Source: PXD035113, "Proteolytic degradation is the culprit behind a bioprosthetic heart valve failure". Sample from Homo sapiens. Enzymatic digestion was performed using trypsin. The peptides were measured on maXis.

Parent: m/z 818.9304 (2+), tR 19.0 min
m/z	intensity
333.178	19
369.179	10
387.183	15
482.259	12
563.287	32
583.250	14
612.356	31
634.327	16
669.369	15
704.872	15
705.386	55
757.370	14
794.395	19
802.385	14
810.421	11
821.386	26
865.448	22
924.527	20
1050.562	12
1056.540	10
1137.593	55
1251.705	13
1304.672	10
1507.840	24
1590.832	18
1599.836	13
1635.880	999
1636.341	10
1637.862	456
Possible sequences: {"VEASISK[+57.0215]ANSFLGEK": "uncertain"}
Ions assigned: 333.178 is y3 | 369.179 is b4-H2O | 387.183 is b4 | 482.259 is b5-H2O | 669.369 is y12++ | 704.872 is y13++ | 794.395 is y7 | 810.421 is prec-NH3++ | 865.448 is y8 | 1050.562 is y9 | 1137.593 is y10 | 1304.672 is b12